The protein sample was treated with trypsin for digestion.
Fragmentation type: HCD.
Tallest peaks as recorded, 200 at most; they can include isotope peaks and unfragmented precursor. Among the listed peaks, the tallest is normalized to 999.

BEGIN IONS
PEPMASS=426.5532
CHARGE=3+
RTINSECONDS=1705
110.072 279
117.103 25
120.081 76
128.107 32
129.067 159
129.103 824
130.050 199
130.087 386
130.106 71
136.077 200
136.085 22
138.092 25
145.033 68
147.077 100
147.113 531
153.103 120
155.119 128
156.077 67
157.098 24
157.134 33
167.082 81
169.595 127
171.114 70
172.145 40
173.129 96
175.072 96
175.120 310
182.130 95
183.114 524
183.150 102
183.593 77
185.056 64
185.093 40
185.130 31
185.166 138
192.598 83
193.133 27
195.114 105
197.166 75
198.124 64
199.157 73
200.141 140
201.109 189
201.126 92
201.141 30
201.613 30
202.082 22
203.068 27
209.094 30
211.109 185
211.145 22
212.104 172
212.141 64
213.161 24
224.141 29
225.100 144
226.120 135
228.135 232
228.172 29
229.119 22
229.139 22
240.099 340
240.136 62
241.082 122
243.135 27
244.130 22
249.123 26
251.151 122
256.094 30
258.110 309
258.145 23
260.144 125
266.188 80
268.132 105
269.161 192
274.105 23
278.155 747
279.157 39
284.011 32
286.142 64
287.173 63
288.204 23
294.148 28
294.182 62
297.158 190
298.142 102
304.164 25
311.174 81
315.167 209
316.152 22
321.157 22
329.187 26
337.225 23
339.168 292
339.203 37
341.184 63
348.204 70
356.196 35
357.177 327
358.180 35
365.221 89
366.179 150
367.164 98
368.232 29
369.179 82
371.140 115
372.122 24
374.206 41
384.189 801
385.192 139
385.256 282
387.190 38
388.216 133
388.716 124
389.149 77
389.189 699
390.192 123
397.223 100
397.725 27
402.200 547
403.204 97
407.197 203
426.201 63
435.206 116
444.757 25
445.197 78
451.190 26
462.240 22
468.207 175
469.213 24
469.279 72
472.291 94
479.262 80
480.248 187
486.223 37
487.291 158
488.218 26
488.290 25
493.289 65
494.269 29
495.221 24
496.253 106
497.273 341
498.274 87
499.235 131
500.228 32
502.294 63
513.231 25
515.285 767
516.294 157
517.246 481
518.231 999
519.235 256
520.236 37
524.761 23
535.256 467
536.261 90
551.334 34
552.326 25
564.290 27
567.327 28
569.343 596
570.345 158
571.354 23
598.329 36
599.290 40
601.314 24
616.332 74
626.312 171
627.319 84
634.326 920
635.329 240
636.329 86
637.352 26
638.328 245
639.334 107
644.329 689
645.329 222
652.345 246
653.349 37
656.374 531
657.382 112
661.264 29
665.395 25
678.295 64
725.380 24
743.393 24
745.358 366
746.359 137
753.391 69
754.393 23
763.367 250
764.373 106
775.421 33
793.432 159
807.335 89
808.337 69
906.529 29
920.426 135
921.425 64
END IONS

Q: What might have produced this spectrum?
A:
1) KADSLEVQQ(+0.98)MK	near certain, 98%

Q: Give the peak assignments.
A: 147.11 = y1 +K; 278.16 = y2 +M; 407.20 = y3 +Q(+0.98); 535.26 = y4 +Q; 268.13 = y4++; 634.33 = y5 +V; 763.37 = y6 +E; 200.14 = b2 +KA; 315.17 = b3 +D; 402.20 = b4 +S; 515.29 = b5 +L; 258.15 = b5++; 644.33 = b6 +E; 743.39 = b7 +V; 129.10 = y1-H2O; 130.09 = y1-NH3; 260.14 = y2-H2O; 389.19 = y3-H2O; 517.25 = y4-H2O; 518.23 = y4-NH3; 745.36 = y6-H2O; 182.13 = b2-H2O; 183.11 = b2-NH3; 297.16 = b3-H2O; 298.14 = b3-NH3; 384.19 = b4-H2O; 192.60 = b4-H2O++; 497.27 = b5-H2O; 626.31 = b6-H2O; 725.38 = b7-H2O; 172.15 = a2; 287.17 = a3; 374.21 = a4; 487.29 = a5; 616.33 = a6; 173.13 = internal SL-CO; 175.07 = internal DS-CO; 185.06 = internal DS-H2O; 201.13 = internal SL; 203.07 = internal DS; 211.11 = internal EV-H2O; 228.14 = internal VQ; 229.12 = internal EV; 243.14 = internal LE; 256.09 = internal ADS-H2O; 258.11 = internal QQ(+0.98); 274.11 = internal ADS; 316.15 = internal DSL; 339.17 = internal EVQ-H2O; 357.18 = internal EVQ; 387.19 = internal ADSL; 389.15 = internal QQ(+0.98)M; 445.20 = internal DSLE; 486.22 = internal EVQQ(+0.98); 488.22 = internal VQQ(+0.98)M; 130.11 = y1-H2O isotope; 229.14 = internal VQ isotope; 279.16 = y2 isotope; 358.18 = internal EVQ isotope; 385.19 = b4-H2O isotope; 390.19 = y3-H2O isotope; 403.20 = b4 isotope; 488.29 = a5 isotope; 498.27 = b5-H2O isotope; 516.29 = b5 isotope; 519.24 = y4-NH3 isotope; 520.24 = y4-NH3 2nd isotope; 536.26 = y4 isotope; 627.32 = b6-H2O isotope; 635.33 = y5 isotope; 636.33 = y5 2nd isotope; 645.33 = b6 isotope; 746.36 = y6-H2O isotope; 764.37 = y6 isotope